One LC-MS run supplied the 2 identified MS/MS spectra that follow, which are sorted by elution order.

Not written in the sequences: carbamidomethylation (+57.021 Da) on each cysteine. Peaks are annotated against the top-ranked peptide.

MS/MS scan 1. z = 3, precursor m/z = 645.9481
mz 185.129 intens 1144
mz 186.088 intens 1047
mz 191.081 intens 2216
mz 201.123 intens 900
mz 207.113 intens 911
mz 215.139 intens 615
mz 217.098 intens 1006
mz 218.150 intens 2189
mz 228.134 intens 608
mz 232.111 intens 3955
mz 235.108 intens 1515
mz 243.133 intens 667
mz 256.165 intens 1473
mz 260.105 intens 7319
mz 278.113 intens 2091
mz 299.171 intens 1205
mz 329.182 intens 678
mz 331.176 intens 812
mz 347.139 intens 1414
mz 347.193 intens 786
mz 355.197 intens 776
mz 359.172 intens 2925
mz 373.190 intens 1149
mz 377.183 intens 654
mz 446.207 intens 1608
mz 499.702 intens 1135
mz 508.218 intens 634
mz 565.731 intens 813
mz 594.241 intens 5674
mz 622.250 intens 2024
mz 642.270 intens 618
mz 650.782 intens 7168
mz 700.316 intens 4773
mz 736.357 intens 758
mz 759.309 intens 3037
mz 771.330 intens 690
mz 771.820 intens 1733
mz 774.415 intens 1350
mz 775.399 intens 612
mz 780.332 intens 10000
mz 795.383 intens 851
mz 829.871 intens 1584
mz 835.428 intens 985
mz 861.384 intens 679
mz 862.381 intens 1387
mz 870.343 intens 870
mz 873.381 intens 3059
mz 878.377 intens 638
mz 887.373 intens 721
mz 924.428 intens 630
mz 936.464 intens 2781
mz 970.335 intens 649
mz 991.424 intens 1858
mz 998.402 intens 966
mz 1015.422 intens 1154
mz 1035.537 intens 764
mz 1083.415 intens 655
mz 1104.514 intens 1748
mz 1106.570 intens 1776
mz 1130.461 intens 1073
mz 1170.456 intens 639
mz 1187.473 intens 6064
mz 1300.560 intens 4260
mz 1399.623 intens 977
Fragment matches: 780.332 y13++, 260.105 b2-H2O+, 650.782 y11++, 1187.473 y10+, 594.241 y10++, 700.316 y12++, 1300.560 y11+, 873.381 y15++, 759.309 y6+, 359.172 b3-H2O+, 191.081 b1+, 218.150 y2+, 278.113 b2+, 622.250 y5+, 771.820 y13-NH3++, 446.207 internal-SVCV, 829.871 y14++, 347.139 internal-SVC, 1015.422 y8+, 373.190 internal-CVL, 499.702 y8-NH3++, 1130.461 y9+, 1399.623 y12+, 998.402 y8-NH3+, 201.123 y2-NH3+, 870.343 y7-NH3+, 565.731 y9++, 347.193 y3+, 887.373 y7+, 771.330 y13-H2O++, 329.182 y3-H2O+, 377.183 b3+, 1170.456 y10-NH3+, 508.218 y8++, 642.270 y11-NH3++
Suggested sequence: [Carbamyl]-FSVCVLGDQQHCDEAK (99%)
Monoisotopic mass: 1934.8251 Da
Taxon: Homo sapiens

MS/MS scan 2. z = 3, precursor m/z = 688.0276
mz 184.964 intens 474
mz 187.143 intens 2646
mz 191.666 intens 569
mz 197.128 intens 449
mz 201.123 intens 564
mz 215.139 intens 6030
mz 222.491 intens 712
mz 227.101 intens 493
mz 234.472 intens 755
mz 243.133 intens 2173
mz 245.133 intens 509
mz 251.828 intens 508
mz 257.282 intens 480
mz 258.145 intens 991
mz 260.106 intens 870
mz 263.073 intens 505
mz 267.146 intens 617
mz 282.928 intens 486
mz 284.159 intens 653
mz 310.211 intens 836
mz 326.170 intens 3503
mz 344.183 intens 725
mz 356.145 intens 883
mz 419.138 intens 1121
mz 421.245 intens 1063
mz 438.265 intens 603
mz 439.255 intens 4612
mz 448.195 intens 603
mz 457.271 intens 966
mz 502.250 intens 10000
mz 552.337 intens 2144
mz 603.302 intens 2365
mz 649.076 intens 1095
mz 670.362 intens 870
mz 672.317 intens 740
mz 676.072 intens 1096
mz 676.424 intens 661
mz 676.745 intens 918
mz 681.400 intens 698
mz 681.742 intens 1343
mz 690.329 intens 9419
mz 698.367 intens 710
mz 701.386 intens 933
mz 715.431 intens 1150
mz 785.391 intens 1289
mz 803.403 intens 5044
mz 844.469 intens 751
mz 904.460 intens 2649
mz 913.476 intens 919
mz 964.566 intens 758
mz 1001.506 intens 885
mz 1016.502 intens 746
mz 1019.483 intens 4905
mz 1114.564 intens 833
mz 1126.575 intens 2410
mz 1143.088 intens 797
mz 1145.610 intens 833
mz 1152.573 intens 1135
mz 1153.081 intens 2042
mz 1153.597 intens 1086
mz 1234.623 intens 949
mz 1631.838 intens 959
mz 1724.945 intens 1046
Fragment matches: 502.250 y4+, 690.329 y6+, 215.139 a2+, 803.403 y7+, 1019.483 y9+, 439.255 b4-H2O+, 326.170 b3-H2O+, 904.460 y8+, 603.302 y5+, 243.133 b2+, 552.337 b5-H2O+, 785.391 y7-H2O+, 258.145 y2-H2O+, 457.271 b4+, 701.386 b6+, 913.476 b8-NH3+, 356.145 internal-PEE, 260.106 internal-MQ, 1114.564 y10-H2O+, 672.317 y6-H2O+, 344.183 b3+, 201.123 internal-LS, 245.133 internal-LM, 227.101 internal-PE
Suggested sequence: EITLLMQTLN[Deamidated]TLSTPEEK (95%)
Monoisotopic mass: 2061.0551 Da
Taxon: Homo sapiens

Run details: Sample species: Homo sapiens. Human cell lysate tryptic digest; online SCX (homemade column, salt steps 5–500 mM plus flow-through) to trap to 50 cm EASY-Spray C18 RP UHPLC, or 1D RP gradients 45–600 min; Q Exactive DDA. Experimental condition: run type: fraction series; material: cell lysate tryptic digest; method: 2D SCX-RP UHPLC-MS/MS, long gradients; fraction: SCX 10 mM salt step. Proteolysis: trypsin. Method used for fragmentation: HCD.